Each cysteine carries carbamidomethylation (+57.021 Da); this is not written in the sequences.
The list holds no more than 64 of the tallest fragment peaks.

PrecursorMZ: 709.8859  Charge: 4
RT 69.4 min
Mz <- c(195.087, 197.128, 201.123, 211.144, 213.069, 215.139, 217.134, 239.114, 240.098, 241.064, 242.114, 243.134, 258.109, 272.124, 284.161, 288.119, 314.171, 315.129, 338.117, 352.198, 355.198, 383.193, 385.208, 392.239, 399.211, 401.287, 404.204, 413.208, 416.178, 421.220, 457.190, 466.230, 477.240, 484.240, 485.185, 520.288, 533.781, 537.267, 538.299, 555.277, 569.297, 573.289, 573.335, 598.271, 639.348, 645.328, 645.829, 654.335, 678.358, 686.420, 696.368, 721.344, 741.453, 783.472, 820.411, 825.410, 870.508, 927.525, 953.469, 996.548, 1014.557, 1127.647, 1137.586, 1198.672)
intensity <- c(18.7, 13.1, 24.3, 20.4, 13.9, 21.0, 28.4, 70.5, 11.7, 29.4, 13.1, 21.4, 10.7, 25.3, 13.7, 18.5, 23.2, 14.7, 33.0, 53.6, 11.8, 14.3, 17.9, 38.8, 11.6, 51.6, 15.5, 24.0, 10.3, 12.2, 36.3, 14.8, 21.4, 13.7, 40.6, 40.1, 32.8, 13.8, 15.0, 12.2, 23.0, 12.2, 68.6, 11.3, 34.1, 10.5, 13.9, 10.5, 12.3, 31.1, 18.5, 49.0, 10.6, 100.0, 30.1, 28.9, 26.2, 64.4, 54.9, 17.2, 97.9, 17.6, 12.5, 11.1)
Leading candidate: THISVTGEQLASTIEAAISGSPLGDLLR
Assignment confidence: 99%
Lower-ranked matches: none
Molecular formula: C122H206N34O43 | Precursor mass error: +5.9 ppm | Matched intensity: 75% | Bonds covered: 18 of 27 | Neutral mass: 2835.514 Da | Order taken from the database: T1-H2, S4-V5, S12-A16, G24-D25, L26-R28
Fragment assignments: 197.128 -> TI-H2O internal | 201.123 -> IS internal | 211.144 -> PL internal | 215.139 -> TI internal | 239.114 -> b2 | 240.098 -> EQ-H2O internal | 242.114 -> GSP internal | 243.134 -> IE internal | 258.109 -> EQ internal | 272.124 -> EAA internal | 288.119 -> TGE internal | 314.171 -> IEA internal | 315.129 -> GEQ internal | 352.198 -> b3 | 355.198 -> GSPL internal | 383.193 -> PLGD internal | 385.208 -> IEAA internal | 392.239 -> y7^2 | 401.287 -> y3 | 404.204 -> b8-H2O^2 | 413.208 -> b8^2 | 416.178 -> TGEQ internal | 421.220 -> b4-H2O | 477.240 -> b9^2 | 520.288 -> b5-H2O | 533.781 -> b10^2 | 538.299 -> b5 | 569.297 -> b11^2 | 573.335 -> y5 | 639.348 -> b6 | 654.335 -> b13-H2O^2 | 678.358 -> b7-H2O | 686.420 -> y6 | 696.368 -> b7 | 783.472 -> y7 | 825.410 -> b8 | 870.508 -> y8 | 927.525 -> y9 | 953.469 -> b9 | 996.548 -> y10-H2O | 1014.557 -> y10 | 1127.647 -> y11 | 1137.586 -> b11 | 1198.672 -> y12

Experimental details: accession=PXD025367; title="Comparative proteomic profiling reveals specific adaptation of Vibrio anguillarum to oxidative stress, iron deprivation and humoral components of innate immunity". The sample: organism: Vibrio anguillarum. The protease here was trypsin. Spectra were recorded on Q Exactive using HCD fragmentation.